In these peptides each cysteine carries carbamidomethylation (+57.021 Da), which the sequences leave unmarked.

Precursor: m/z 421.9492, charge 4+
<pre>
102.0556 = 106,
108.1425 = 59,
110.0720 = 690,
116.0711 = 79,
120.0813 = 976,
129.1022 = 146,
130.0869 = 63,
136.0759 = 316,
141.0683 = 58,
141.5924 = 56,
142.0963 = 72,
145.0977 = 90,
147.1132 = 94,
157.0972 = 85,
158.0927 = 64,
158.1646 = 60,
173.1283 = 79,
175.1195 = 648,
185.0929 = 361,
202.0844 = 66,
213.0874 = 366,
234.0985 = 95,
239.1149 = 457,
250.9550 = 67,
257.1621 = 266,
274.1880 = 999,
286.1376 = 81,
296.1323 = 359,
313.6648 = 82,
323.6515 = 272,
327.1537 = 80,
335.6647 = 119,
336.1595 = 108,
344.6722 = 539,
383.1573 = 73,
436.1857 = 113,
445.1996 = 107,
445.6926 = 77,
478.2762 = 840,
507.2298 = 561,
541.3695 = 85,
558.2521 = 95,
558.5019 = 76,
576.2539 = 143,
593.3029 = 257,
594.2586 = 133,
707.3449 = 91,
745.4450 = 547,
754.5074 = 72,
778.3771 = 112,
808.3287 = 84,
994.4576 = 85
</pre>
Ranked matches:
1) HTGPNSPDTANDGFVR, 0.99
Modifications: none | Explained intensity: 66% | Bonds covered: 11 of 15 | Measured neutral mass: 1683.768 Da | Order not fixed by the main ion series: H1-T2, P4-N5, D8-T9, G13-F14
Explained peaks: [(175.1195, "y1"), (274.1880, "y2"), (478.2762, "y4"), (593.3029, "y5"), (707.3449, "y6"), (778.3771, "y7"), (994.4576, "y9"), (239.1149, "b2"), (296.1323, "b3"), (507.2298, "b5"), (594.2586, "b6"), (158.0927, "y1-NH3"), (257.1621, "y2-NH3"), (576.2539, "b6-H2O"), (445.1996, "b9-H2O^2"), (445.6926, "b9-NH3^2"), (157.0972, "int. SP-CO"), (185.0929, "int. SP"), (213.0874, "int. PD"), (110.0720, "imm H"), (120.0813, "imm F")]

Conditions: Sample origin: Homo sapiens. Sample conditions: material: cultured cells; method: SILAC triplex (light, medium, heavy), Q Exactive HCD DDA; mixed cell types: embryonic stem cells, embryonic stem cell-derived MSC, bone marrow-derived MSC; extract: cytosolic protein fraction; fraction: 3. The proteins had been digested by trypsin. MS/MS fragmentation: HCD.